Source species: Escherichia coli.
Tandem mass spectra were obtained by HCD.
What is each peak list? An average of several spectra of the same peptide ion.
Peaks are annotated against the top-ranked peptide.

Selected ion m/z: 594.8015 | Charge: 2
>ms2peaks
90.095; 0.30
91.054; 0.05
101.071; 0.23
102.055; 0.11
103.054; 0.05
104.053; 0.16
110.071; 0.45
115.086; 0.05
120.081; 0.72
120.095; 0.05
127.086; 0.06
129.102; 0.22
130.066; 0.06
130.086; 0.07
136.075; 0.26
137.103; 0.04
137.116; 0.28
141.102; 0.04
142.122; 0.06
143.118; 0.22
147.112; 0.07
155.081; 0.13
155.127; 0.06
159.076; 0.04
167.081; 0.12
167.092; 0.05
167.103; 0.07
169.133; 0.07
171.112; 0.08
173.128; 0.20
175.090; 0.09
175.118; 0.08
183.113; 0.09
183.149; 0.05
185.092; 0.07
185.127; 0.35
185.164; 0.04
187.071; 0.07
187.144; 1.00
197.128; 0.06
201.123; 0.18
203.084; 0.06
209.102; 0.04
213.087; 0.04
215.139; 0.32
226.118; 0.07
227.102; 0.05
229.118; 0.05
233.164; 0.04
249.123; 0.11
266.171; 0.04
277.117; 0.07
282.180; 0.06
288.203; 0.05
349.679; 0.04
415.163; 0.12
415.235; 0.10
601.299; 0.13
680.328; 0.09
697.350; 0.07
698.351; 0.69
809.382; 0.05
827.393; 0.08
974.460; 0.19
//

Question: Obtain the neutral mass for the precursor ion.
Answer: Evaluating 2 × (m/z − 1.00728) gives 1187.588 Da.

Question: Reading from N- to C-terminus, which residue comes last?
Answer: That is arginine (R).

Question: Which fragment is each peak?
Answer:
* 185.127 = y1
* 415.235 = y3
* 601.299 = y5
* 698.351 = y6
* 349.679 = y6++
* 827.393 = y7
* 974.460 = y8
* 215.139 = b2
* 809.382 = y7-H2O
* 197.128 = b2-H2O
* 187.144 = a2
* 127.086 = int PG-CO
* 155.081 = int PG
* 159.076 = int GE-CO
* 187.071 = int GE
* 227.102 = int EP
* 249.123 = int FE-CO
* 277.117 = int FE
* 415.163 = int PGEM
* 102.055 = imm E
* 104.053 = imm M
* 120.081 = imm F

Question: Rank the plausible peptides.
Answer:
#1 TLFEPGEMVR(+10): 0.99

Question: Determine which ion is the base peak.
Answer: m/z 187.144 is labelled a2, which refers to the first 2 residues (TL), charge 1+, minus CO.

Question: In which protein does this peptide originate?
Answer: Transcription termination/antitermination protein NusG (nusG, P0AFG0), residues 126 to 135.

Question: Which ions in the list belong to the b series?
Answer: b2.

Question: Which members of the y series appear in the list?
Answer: y1, y3, y5, y6, y7 and y8.